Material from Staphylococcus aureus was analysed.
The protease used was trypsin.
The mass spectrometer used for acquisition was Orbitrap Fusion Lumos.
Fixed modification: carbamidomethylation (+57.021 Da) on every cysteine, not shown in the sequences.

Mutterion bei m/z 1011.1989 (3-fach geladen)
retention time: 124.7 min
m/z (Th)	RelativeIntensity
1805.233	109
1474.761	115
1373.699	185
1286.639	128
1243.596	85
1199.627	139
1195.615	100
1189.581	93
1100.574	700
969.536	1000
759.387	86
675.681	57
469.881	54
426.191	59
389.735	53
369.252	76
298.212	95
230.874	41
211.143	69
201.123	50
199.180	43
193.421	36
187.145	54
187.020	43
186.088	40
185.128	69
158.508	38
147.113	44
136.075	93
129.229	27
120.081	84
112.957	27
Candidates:
1. LAIAPTQSISYVQNATSSVMPIVDQIER, probability 90%
Mods: none; Molecular formula: C132H219N35O44S; Mass error: +1.7 ppm; Explained intensity: 70%; Cleavages seen: 9 of 27; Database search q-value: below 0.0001; Order not fixed by the main ion series: L1-A2, P5-A15, P21-I22, V23-R28
Explained peaks: 136.08 immonium Y, 185.13 b2, 186.09 int. NA, 201.12 int. SI, 211.14 int. PI, 298.21 b3, 369.25 b4, 759.39 y6, 969.54 y8, 1100.57 y9, 1199.63 y10, 1373.70 y12, 1474.76 y13